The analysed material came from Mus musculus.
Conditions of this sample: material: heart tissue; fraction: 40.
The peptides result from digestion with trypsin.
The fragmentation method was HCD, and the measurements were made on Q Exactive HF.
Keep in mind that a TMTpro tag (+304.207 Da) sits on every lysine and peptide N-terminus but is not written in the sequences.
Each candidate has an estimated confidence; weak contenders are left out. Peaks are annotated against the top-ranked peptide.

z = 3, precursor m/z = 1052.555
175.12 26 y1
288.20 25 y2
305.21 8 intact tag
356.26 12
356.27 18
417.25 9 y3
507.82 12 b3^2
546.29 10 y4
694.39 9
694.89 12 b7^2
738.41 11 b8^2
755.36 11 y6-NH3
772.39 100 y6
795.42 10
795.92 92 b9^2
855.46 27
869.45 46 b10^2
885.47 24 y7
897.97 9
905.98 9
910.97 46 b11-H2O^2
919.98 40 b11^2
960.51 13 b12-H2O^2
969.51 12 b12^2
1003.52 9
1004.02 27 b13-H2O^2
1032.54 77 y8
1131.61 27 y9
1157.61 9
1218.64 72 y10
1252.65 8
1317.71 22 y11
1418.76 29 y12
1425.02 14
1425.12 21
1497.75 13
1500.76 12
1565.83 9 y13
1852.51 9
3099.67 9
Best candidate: NKYGSETSDFTVSVFIPEEELR
Probability: 99%
Matched intensity: 80%
Protein's organism: Mus musculus